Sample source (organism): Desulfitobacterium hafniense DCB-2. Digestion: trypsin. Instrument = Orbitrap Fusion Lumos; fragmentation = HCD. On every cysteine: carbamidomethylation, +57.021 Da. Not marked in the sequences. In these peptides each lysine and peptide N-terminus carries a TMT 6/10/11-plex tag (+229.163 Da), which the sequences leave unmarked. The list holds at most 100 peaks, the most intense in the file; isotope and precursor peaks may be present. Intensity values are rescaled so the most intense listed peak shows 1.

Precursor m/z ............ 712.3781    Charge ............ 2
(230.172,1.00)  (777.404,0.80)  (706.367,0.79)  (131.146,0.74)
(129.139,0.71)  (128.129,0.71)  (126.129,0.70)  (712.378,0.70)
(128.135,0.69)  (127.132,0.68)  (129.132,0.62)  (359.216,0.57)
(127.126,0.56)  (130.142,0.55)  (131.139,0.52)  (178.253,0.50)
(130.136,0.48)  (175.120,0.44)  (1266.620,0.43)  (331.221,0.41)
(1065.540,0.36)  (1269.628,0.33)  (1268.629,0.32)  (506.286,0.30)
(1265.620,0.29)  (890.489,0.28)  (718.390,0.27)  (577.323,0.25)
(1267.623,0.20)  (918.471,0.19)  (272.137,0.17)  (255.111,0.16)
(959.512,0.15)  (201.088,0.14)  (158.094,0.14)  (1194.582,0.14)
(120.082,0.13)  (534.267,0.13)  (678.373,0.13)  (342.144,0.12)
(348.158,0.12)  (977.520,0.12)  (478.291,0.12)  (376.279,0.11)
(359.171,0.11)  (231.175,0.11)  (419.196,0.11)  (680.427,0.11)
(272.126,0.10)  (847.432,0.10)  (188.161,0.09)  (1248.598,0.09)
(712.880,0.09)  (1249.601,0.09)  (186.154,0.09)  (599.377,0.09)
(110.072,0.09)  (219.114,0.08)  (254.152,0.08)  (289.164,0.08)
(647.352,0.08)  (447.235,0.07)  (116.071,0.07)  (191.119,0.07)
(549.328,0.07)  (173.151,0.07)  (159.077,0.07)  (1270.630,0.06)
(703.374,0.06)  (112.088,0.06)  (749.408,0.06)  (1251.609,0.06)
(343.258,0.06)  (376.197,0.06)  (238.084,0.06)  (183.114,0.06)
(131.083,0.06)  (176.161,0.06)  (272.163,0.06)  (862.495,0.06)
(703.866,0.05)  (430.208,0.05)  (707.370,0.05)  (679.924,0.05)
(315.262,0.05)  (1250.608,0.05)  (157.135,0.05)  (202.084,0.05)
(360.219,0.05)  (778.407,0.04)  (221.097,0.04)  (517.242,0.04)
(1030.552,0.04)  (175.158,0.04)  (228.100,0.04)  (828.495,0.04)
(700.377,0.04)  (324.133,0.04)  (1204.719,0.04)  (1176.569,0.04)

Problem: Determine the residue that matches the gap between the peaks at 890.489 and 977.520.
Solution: The match is serine (S): gap 87.031, residue mass 87.032.

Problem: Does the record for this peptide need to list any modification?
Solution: Yes. On the peptide: deamidation on Q1.

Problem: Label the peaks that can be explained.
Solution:
  175.120 y1 +R
  289.164 y2 +N
  376.197 y3 +S
  447.235 y4 +A
  534.267 y5 +S
  647.352 y6 +L
  718.390 y7 +A
  847.432 y8 +E
  918.471 y9 +A
  1065.540 y10 +F
  359.216 b1 +Q[+0.9840]
  506.286 b2 +F
  577.323 b3 +A
  706.367 b4 +E
  777.404 b5 +A
  890.489 b6 +L
  977.520 b7 +S
  158.094 y1-NH3
  272.137 y2-NH3
  359.171 y3-NH3
  430.208 y4-NH3
  517.242 y5-NH3
  700.377 y7-H2O
  959.512 b7-H2O
  1030.552 b8-H2O
  331.221 a1
  478.291 a2
  549.328 a3
  678.373 a4
  749.408 a5
  862.495 a6
  703.374 p-H2O++
  703.866 p-NH3++
  712.378 p++
  131.083 SA-CO internal
  159.077 SA internal
  191.119 FA-CO internal
  201.088 AE internal
  202.084 SN internal
  219.114 FA internal
  254.152 ALS-H2O internal
  272.126 AEA internal
  272.163 ALS internal
  348.158 FAE internal
  419.196 FAEA internal
  112.088 imm(R-NH3)
  120.082 imm(F)
  230.172 tag ion
  126.129 tag reporter
  127.126 tag reporter
  127.132 tag reporter
  128.129 tag reporter
  128.135 tag reporter
  129.132 tag reporter
  129.139 tag reporter
  130.136 tag reporter
  130.142 tag reporter
  131.139 tag reporter
  131.146 tag reporter
  231.175 tag ion iso1
  360.219 b1 iso1
  707.370 b4 iso1
  712.880 p++ iso1
  778.407 b5 iso1

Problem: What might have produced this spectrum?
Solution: Q[+0.9840]FAEALSASNR
Estimated confidence: almost certain

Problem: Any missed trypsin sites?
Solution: No, none.

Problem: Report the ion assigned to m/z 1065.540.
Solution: The peak at m/z 1065.540 comes from y10, that is, the last 10 residues (FAEALSASNR), charge 1+.

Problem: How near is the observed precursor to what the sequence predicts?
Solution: Calculated m/z 712.3726 implies an error of +7.8 ppm.

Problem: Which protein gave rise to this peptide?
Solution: Rubrerythrin (Dhaf_2235, B8FSQ7), residues 102 to 112.